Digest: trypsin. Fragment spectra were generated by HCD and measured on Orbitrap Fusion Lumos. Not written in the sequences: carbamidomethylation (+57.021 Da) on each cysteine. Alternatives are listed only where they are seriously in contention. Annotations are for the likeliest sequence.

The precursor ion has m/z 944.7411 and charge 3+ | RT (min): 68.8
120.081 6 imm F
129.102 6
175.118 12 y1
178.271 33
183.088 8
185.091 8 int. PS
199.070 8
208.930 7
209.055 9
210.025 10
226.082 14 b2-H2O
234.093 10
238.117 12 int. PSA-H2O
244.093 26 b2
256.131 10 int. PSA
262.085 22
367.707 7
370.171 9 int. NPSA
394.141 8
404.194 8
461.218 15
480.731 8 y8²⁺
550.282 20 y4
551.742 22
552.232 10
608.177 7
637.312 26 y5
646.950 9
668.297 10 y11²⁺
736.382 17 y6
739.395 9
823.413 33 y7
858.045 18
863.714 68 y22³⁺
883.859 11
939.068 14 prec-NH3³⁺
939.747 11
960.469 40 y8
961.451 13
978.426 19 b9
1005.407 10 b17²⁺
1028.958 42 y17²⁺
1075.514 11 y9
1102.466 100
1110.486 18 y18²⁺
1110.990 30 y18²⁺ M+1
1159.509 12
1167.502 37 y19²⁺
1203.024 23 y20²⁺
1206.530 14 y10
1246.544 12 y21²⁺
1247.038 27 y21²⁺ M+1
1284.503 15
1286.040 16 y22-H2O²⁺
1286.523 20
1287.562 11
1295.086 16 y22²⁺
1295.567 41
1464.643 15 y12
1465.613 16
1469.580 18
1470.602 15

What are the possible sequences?
ENPSANYTTMMKEEMDHSVSPFMR
Estimated probability: 99%
Also possible: none